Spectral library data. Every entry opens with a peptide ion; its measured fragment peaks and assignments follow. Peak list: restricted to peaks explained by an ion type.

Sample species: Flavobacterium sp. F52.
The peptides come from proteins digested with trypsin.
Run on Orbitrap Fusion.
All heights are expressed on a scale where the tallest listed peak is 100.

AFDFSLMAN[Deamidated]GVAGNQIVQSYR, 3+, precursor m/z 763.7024
300.131	5	GNQ internal
334.139	6	b(3)+
425.214	20	y(3)+
453.213	5	a(4)+
481.208	4	b(4)+
504.262	8	y(8)++
524.256	4	y(9)-NH3++
532.773	6	y(9)++
553.271	44	y(4)+
568.240	12	b(5)+
568.290	9	y(10)++
609.317	4	y(11)-NH3++
652.339	100	y(5)+
663.309	6	b(6)-H2O+
681.320	19	b(6)+
694.839	4	y(13)-H2O++
703.854	20	y(13)++
730.858	7	y(14)-NH3++
739.371	40	y(14)++
765.423	42	y(6)+
796.375	9	y(15)-NH3++
804.892	20	y(15)++
805.393	26	y(15)++ isotope
812.364	23	b(7)+
861.431	7	y(16)++
865.386	6	b(8)-H2O+
883.400	15	b(8)+
893.481	8	y(7)+
904.946	8	y(17)++
905.449	11	y(17)++ isotope
1055.444	5	b(10)+
1064.546	9	y(9)+
1154.509	6	b(11)+
Certainty: probable

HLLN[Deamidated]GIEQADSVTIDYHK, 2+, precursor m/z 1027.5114
251.150	42	b(2)+
284.169	24	y(2)+
364.231	16	b(3)+
447.231	51	y(3)+
479.263	69	b(4)+
480.257	73	b(9)-H2O++
536.289	32	b(5)+
562.258	54	y(4)+
649.363	100	b(6)+
658.322	17	y(5)-NH3+
675.340	38	y(5)+
776.391	16	y(6)+
885.937	20	b(16)++
893.441	25	y(16)-H2O++
902.431	38	y(16)++
906.459	32	b(8)+
945.443	23	b(17)-H2O++
954.461	32	b(17)++
959.477	19	b(9)-H2O+
962.494	28	y(8)+
963.491	34	y(8)+ isotope
1018.518	28	precursor-H2O++
1019.005	90	precursor-NH3++
1077.521	18	y(9)+
Certainty: confident

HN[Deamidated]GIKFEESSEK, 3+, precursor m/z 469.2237
258.145	7	y(2)-H2O+
310.113	9	b(3)+
340.678	10	b(6)-H2O++
395.200	14	a(4)+
405.195	8	b(4)-H2O+
423.200	55	b(4)+
432.207	8	y(4)-H2O+
450.221	19	y(4)+
463.220	9	precursor-H2O+++
463.552	18	precursor-NH3+++
492.235	7	y(8)++
513.233	8	b(9)-H2O++
551.291	18	b(5)+
577.283	10	y(10)++
579.261	28	y(5)+
621.774	12	b(11)-NH3++
626.286	9	y(11)-NH3++
630.281	8	b(11)++
634.799	36	y(11)++
690.296	19	y(6)-H2O+
691.284	9	y(6)-NH3+
708.302	100	y(6)+
855.368	36	y(7)+
Certainty: confident